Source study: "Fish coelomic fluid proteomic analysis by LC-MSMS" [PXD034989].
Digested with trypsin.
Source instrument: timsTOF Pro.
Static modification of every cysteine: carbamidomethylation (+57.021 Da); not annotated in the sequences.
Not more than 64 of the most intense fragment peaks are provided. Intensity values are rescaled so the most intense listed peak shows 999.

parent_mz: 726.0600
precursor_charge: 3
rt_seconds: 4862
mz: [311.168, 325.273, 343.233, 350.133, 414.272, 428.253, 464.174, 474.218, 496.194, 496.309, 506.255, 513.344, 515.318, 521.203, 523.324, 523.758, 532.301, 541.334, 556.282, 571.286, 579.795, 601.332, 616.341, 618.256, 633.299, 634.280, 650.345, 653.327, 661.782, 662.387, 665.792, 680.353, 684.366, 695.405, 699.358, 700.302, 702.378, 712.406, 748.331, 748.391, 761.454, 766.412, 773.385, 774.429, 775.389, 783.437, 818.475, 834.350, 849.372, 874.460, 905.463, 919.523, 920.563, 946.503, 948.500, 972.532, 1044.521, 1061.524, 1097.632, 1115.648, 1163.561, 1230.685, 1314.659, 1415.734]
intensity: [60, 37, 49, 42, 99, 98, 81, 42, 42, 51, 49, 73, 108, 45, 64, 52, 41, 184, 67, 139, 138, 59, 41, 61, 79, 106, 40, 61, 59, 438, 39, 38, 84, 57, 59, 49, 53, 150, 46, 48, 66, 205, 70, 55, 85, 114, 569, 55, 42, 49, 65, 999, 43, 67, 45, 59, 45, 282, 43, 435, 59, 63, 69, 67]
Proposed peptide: VLTNIGNAYDPVTGVFTAPVK (prob. 0.99)
Chemical formula: C100H158N24O30
Error: +0.3 ppm
Bonds covered: 13 of 20
Precursor neutral mass: 2175.158 Da
What each peak is: 343.233 (y3), 350.133 (internal AYD), 414.272 (y4), 428.253 (b4), 515.318 (y5), 523.324 (b5-H2O), 541.334 (b5), 601.332 (internal PVTGVF), 662.387 (y6), 712.406 (b7), 761.454 (y7), 766.412 (b8-NH3), 783.437 (b8), 818.475 (y8), 919.523 (y9), 946.503 (b9), 1061.524 (b10), 1097.632 (y11-H2O), 1115.648 (y11), 1230.685 (y12), 1415.734 (b14)